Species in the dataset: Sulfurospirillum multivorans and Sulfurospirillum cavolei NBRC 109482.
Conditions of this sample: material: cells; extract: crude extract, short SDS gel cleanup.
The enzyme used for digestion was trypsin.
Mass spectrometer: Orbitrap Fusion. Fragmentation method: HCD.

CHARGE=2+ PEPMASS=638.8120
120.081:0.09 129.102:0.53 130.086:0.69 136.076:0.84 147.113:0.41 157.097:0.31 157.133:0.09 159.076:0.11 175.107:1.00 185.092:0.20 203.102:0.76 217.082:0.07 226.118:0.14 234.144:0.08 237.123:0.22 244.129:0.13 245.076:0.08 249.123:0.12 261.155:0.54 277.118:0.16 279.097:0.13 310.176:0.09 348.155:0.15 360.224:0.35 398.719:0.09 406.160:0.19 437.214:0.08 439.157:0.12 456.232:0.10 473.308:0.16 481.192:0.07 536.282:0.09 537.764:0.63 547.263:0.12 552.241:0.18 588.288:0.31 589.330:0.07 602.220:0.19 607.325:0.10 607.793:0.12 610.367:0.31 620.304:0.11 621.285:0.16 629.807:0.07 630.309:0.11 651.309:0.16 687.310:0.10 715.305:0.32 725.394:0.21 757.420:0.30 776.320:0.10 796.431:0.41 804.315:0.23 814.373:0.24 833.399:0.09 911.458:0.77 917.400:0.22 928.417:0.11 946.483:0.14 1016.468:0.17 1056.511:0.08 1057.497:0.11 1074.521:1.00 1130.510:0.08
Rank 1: TTYDADHIVNK (0.99)
Chemical formula: C55H85N15O20
Calculated monoisotopic mass: 1275.6095 Da
Mass error: -0.1 ppm
Matched intensity: 72%
Bond coverage: 10 of 10
From protein: Trk system potassium uptake protein TrkA (trkA, A0AA86DXK3)
Position in protein: 278-288
Organism: Sulfurospirillum multivorans
Observed mass: 1275.609 Da
Peaks accounted for: 129.102 y1-H2O, 130.086 y1-NH3, 136.076 immonium Y, 147.113 y1, 175.107 a2, 185.092 b2-H2O, 203.102 b2, 244.129 y2-NH3, 261.155 y2, 279.097 internal YD, 348.155 b3-H2O, 360.224 y3, 398.719 y7++, 437.214 internal ADHI, 439.157 internal DADH, 456.232 y8++, 473.308 y4, 481.192 b4, 537.764 y9++, 588.288 y10++, 610.367 y5, 629.807 precursor-H2O++, 630.309 precursor-H2O++ isotope, 725.394 y6, 776.320 a7, 796.431 y7, 804.315 b7, 911.458 y8, 917.400 b8, 1016.468 b9, 1056.511 y9-H2O, 1057.497 y9-NH3, 1074.521 y9, 1130.510 b10